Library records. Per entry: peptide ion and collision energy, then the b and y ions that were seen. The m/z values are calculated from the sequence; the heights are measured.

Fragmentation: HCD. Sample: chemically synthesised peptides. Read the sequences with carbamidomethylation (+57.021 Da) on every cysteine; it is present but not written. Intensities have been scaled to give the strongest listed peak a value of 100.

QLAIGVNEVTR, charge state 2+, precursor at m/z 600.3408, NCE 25
175.12 2 y1
242.15 29 b2
276.17 3 y2
313.19 24 b3
375.24 3 y3
426.27 6 b4
444.25 11 y8 2+
479.77 3 y9 2+
483.29 1 b5
504.28 3 y4
582.36 1 b6
618.32 24 y5
717.39 16 y6
774.41 100 y7
887.49 29 y8
958.53 52 y9
1071.62 2 y10

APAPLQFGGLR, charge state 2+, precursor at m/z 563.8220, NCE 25
169.10 40 b2
240.13 46 b3
402.25 6 y4
444.26 100 y8 2+
450.27 3 b5
479.78 46 y9 2+
528.30 57 y10 2+
549.31 14 y5
578.33 3 b6
677.37 14 y6
790.46 9 y7
887.51 83 y8
958.55 31 y9

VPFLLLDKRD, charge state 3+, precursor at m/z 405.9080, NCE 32
197.13 3 b2
209.62 3 y3 2+
267.14 3 y4 2+
290.15 8 y2
323.68 8 y5 2+
344.20 1 b3
380.22 23 y6 2+
418.24 100 y3
436.76 24 y7 2+
457.28 1 b4
510.30 35 y8 2+
533.27 51 y4
558.82 12 y9 2+
646.35 56 y5
759.44 78 y6
872.52 52 y7
1019.59 21 y8